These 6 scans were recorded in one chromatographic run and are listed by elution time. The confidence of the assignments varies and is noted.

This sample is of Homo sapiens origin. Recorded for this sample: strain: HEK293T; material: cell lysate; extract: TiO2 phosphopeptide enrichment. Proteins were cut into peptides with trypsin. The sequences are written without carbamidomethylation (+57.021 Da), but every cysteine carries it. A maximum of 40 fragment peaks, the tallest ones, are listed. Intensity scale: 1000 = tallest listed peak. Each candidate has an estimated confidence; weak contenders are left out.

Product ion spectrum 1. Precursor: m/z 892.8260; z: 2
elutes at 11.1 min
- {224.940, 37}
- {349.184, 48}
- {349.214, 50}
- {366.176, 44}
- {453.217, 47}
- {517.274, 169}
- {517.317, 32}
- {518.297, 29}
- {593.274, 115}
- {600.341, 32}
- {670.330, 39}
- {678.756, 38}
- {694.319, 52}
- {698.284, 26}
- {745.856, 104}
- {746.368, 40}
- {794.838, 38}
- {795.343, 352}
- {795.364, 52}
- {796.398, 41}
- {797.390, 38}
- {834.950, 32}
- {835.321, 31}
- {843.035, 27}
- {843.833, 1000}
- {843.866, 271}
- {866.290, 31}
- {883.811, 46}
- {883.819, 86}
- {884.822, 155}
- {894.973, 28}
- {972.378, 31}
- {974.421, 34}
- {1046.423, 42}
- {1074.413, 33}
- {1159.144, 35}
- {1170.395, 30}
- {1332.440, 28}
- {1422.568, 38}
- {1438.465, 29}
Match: HEVSAS[Phospho]TQS[Phospho]T[Phospho]PASSR
Posterior probability: 0.70
Not ruled out: HEVSAST[Phospho]QS[Phospho]T[Phospho]PASSR - 0.15
The peaks do not settle the modification site.
Protein's organism: Homo sapiens
Peak assignments for the leading candidate:
- {224.940, 37} <n/a>
- {349.184, 48} <y3>
- {349.214, 50} <n/a>
- {366.176, 44} <b3>
- {453.217, 47} <b4>
- {517.274, 169} <y5>
- {517.317, 32} <n/a>
- {518.297, 29} <n/a>
- {593.274, 115} <b6-98>
- {600.341, 32} <n/a>
- {670.330, 39} <n/a>
- {678.756, 38} <n/a>
- {694.319, 52} <b7-98>
- {698.284, 26} <y6>
- {745.856, 104} <n/a>
- {746.368, 40} <n/a>
- {794.838, 38} <n/a>
- {795.343, 352} <n/a>
- {795.364, 52} <n/a>
- {796.398, 41} <n/a>
- {797.390, 38} <n/a>
- {834.950, 32} <n/a>
- {835.321, 31} <n/a>
- {843.035, 27} <n/a>
- {843.833, 1000} <precursor-98^2+>
- {843.866, 271} <n/a>
- {866.290, 31} <n/a>
- {883.811, 46} <precursor-18^2+>
- {883.819, 86} <n/a>
- {884.822, 155} <n/a>
- {894.973, 28} <n/a>
- {972.378, 31} <n/a>
- {974.421, 34} <n/a>
- {1046.423, 42} <n/a>
- {1074.413, 33} <n/a>
- {1159.144, 35} <n/a>
- {1170.395, 30} <b10-98>
- {1332.440, 28} <y11>
- {1422.568, 38} <n/a>
- {1438.465, 29} <n/a>

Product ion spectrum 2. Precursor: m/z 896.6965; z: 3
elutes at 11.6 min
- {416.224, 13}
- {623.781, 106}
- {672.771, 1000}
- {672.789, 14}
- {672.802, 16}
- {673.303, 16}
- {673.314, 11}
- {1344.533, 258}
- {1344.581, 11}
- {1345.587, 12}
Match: QAAAAS[Phospho]AAEAGIAT[Phospho]TGTEDS[Phospho]DDALLK
Posterior probability: 0.20
Not ruled out: QAAAAS[Phospho]AAEAGIATT[Phospho]GTEDS[Phospho]DDALLK - 0.05; QAAAAS[Phospho]AAEAGIATTGT[Phospho]EDS[Phospho]DDALLK - 0.05; QAAAAS[Phospho]AAEAGIAT[Phospho]TGT[Phospho]EDSDDALLK - 0.05
The peaks do not settle the modification site.
Peak assignments for the leading candidate:
- {416.224, 13} <n/a>
- {623.781, 106} <n/a>
- {672.771, 1000} <n/a>
- {672.789, 14} <y12^2+>
- {672.802, 16} <n/a>
- {673.303, 16} <n/a>
- {673.314, 11} <n/a>
- {1344.533, 258} <b14>
- {1344.581, 11} <n/a>
- {1345.587, 12} <n/a>

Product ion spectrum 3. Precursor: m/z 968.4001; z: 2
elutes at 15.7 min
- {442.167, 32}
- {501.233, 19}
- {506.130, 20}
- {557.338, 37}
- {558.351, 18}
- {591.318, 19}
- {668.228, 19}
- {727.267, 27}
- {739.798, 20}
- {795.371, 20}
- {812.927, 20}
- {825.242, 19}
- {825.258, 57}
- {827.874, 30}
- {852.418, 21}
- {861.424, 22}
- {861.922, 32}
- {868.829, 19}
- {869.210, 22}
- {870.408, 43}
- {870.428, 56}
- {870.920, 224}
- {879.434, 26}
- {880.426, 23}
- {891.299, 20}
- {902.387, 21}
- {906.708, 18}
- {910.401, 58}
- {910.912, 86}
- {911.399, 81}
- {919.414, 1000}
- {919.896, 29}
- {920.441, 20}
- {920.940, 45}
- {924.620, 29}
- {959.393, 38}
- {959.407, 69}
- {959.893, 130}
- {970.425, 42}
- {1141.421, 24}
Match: none found

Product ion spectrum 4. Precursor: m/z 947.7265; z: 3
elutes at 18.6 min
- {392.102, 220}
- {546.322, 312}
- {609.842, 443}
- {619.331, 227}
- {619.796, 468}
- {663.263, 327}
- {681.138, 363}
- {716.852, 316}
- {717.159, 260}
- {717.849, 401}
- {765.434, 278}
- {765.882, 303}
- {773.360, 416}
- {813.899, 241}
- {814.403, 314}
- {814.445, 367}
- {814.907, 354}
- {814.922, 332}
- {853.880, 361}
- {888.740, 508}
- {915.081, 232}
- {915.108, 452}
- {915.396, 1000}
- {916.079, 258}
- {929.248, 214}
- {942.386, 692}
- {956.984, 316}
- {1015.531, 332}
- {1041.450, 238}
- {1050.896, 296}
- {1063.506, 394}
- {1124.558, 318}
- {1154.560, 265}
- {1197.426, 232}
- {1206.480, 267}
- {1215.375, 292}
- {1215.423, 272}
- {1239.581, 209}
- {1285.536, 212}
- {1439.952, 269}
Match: S[Phospho]HSGTS[Phospho]PDNTAPPPPPPRPQPSHS[Phospho]R
Posterior probability: 0.30
Not ruled out: S[Phospho]HSGTS[Phospho]PDNTAPPPPPPRPQPS[Phospho]HSR - 0.25; S[Phospho]HS[Phospho]GTSPDNTAPPPPPPRPQPSHS[Phospho]R - 0.05; S[Phospho]HS[Phospho]GTSPDNTAPPPPPPRPQPS[Phospho]HSR - 0.05
The peaks do not settle the modification site.
Peak assignments for the leading candidate:
- {392.102, 220} <b3>
- {546.322, 312} <n/a>
- {609.842, 443} <n/a>
- {619.331, 227} <y11-98^2+>
- {619.796, 468} <y10^2+>
- {663.263, 327} <y5>
- {681.138, 363} <n/a>
- {716.852, 316} <y12^2+>
- {717.159, 260} <b6>
- {717.849, 401} <n/a>
- {765.434, 278} <n/a>
- {765.882, 303} <n/a>
- {773.360, 416} <n/a>
- {813.899, 241} <y14^2+>
- {814.403, 314} <y14^2+ isotope>
- {814.445, 367} <n/a>
- {814.907, 354} <y14^2+ 2nd isotope>
- {814.922, 332} <n/a>
- {853.880, 361} <n/a>
- {888.740, 508} <n/a>
- {915.081, 232} <n/a>
- {915.108, 452} <n/a>
- {915.396, 1000} <n/a>
- {916.079, 258} <n/a>
- {929.248, 214} <b8>
- {942.386, 692} <n/a>
- {956.984, 316} <n/a>
- {1015.531, 332} <n/a>
- {1041.450, 238} <n/a>
- {1050.896, 296} <n/a>
- {1063.506, 394} <n/a>
- {1124.558, 318} <n/a>
- {1154.560, 265} <n/a>
- {1197.426, 232} <n/a>
- {1206.480, 267} <n/a>
- {1215.375, 292} <b11>
- {1215.423, 272} <n/a>
- {1239.581, 209} <n/a>
- {1285.536, 212} <n/a>
- {1439.952, 269} <n/a>

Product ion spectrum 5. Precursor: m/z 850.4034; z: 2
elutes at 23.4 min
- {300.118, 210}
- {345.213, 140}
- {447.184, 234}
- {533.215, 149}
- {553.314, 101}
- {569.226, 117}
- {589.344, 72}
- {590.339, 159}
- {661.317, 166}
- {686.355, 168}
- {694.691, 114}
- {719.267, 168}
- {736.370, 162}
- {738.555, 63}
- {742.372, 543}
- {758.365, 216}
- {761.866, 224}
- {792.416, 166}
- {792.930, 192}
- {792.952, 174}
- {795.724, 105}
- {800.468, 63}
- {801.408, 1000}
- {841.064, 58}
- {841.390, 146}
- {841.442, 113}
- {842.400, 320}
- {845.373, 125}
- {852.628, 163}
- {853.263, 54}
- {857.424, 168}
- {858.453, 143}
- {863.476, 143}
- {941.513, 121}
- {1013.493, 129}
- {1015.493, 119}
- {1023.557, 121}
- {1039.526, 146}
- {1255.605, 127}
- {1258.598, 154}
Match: DTTQSKPVSS[Phospho]PFPTK
Posterior probability: 0.80
Not ruled out: DTTQSKPVS[Phospho]SPFPTK - 0.20
The peaks do not settle the modification site.
Protein's organism: Homo sapiens
Peak assignments for the leading candidate:
- {300.118, 210} <b3-18>
- {345.213, 140} <y3>
- {447.184, 234} <n/a>
- {533.215, 149} <b5>
- {553.314, 101} <n/a>
- {569.226, 117} <n/a>
- {589.344, 72} <y5>
- {590.339, 159} <n/a>
- {661.317, 166} <b6>
- {686.355, 168} <n/a>
- {694.691, 114} <n/a>
- {719.267, 168} <n/a>
- {736.370, 162} <n/a>
- {738.555, 63} <n/a>
- {742.372, 543} <y13^2+>
- {758.365, 216} <b7>
- {761.866, 224} <n/a>
- {792.416, 166} <n/a>
- {792.930, 192} <n/a>
- {792.952, 174} <n/a>
- {795.724, 105} <n/a>
- {800.468, 63} <n/a>
- {801.408, 1000} <precursor-98^2+>
- {841.064, 58} <n/a>
- {841.390, 146} <precursor-18^2+>
- {841.442, 113} <n/a>
- {842.400, 320} <n/a>
- {845.373, 125} <n/a>
- {852.628, 163} <n/a>
- {853.263, 54} <n/a>
- {857.424, 168} <b8>
- {858.453, 143} <n/a>
- {863.476, 143} <n/a>
- {941.513, 121} <y9-98>
- {1013.493, 129} <b10-98>
- {1015.493, 119} <n/a>
- {1023.557, 121} <n/a>
- {1039.526, 146} <n/a>
- {1255.605, 127} <n/a>
- {1258.598, 154} <n/a>

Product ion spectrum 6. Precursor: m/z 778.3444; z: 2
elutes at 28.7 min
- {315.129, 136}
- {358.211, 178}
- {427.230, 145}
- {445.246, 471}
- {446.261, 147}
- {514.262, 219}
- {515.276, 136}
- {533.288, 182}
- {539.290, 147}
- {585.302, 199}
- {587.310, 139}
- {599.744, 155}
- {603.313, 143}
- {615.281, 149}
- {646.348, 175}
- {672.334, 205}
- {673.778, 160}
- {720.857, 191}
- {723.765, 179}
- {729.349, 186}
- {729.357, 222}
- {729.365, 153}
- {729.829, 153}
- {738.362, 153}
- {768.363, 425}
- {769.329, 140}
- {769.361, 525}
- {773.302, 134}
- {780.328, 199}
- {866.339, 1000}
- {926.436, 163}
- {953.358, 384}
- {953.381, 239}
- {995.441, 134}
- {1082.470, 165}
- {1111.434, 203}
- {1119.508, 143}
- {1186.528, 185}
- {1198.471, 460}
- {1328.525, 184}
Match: PLFSSASPQDSS[Phospho]PR
Posterior probability: 0.75
Not ruled out: PLFSSASPQDS[Phospho]SPR - 0.25
The peaks do not settle the modification site.
Protein's organism: Homo sapiens
Peak assignments for the leading candidate:
- {315.129, 136} <n/a>
- {358.211, 178} <b3>
- {427.230, 145} <b4-18>
- {445.246, 471} <b4>
- {446.261, 147} <n/a>
- {514.262, 219} <b5-18>
- {515.276, 136} <n/a>
- {533.288, 182} <n/a>
- {539.290, 147} <n/a>
- {585.302, 199} <b6-18>
- {587.310, 139} <n/a>
- {599.744, 155} <y11^2+>
- {603.313, 143} <b6>
- {615.281, 149} <n/a>
- {646.348, 175} <n/a>
- {672.334, 205} <b7-18>
- {673.778, 160} <n/a>
- {720.857, 191} <n/a>
- {723.765, 179} <n/a>
- {729.349, 186} <n/a>
- {729.357, 222} <precursor-98^2+>
- {729.365, 153} <n/a>
- {729.829, 153} <y13^2+>
- {738.362, 153} <n/a>
- {768.363, 425} <y7-98>
- {769.329, 140} <precursor-18^2+>
- {769.361, 525} <n/a>
- {773.302, 134} <n/a>
- {780.328, 199} <n/a>
- {866.339, 1000} <y7>
- {926.436, 163} <y9-98>
- {953.358, 384} <n/a>
- {953.381, 239} <y8>
- {995.441, 134} <n/a>
- {1082.470, 165} <n/a>
- {1111.434, 203} <y10>
- {1119.508, 143} <n/a>
- {1186.528, 185} <b12-98>
- {1198.471, 460} <y11>
- {1328.525, 184} <y12-17>